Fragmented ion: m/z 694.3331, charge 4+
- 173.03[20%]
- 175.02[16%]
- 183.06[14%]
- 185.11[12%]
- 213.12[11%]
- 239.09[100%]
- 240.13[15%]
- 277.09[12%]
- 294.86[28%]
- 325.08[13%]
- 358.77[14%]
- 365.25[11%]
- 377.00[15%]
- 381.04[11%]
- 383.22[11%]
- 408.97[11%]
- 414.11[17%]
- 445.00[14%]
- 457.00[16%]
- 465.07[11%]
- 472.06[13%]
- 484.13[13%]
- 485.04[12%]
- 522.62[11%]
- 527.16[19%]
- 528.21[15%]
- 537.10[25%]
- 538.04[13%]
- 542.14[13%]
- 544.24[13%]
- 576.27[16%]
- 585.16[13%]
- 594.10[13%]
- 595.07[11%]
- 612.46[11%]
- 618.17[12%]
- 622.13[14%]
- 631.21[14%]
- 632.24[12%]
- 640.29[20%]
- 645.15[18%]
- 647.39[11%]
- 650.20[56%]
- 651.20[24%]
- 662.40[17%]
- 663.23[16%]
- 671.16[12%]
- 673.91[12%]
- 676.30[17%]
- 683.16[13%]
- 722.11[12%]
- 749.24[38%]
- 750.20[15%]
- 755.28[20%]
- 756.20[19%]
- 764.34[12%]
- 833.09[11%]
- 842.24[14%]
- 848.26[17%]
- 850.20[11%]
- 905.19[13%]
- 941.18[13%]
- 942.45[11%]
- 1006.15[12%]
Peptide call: RQEIIDSM[Oxidation]GENNGFTSMVVLC[Carbamidomethyl]TTR
Match probability: 0.60
Not ruled out: RQEIIDSMGENNGFTSM[Oxidation]VVLC[Carbamidomethyl]TTR [0.40]
Same sequence; the site is what is uncertain.
Protein match: Putative major head protein (ORF122, F1D1E5)
Protein positions: 188-211
Precursor neutral mass: 2773.303 Da
Identified fragments for the leading candidate: 175.02 = y1 | 377.00 = y3 | 414.11 = b3 | 527.16 = b4 | 537.10 = y4 | 640.29 = b5 | 645.15 = b11^2 | 650.20 = y5 | 651.20 = y5 iso1 | 749.24 = y6 | 750.20 = y6 iso1 | 755.28 = b6 | 842.24 = b7 | 848.26 = y7

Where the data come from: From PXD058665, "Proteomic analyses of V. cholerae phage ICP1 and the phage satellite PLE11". Species in the dataset: Vibrio cholerae O1 biovar El Tor str. N16961 and Vibrio phage ICP1_2006_E. Virions purified by micellar extraction, centrifugation and gel filtration; pooled fractions run on SDS-PAGE, lanes cut and trypsin digested in gel; nanoLC C18 140-min gradient, Orbitrap Fusion Lumos data-dependent top-20 MS/MS; PEAKS search. Sample details: strain: ICP1_2006_Dha_E deltaCRISPR deltacas2-3; material: purified ICP1 virions; genotype: PLE-negative host; treatment: infection with ICP1_2006_Dha_E deltaCRISPR deltacas2-3 at MOI 2.5. The enzyme used for digestion was trypsin. Fragmentation: HCD; instrument: Orbitrap Fusion Lumos. MS2 resolution: low (0.5 m/z tolerance).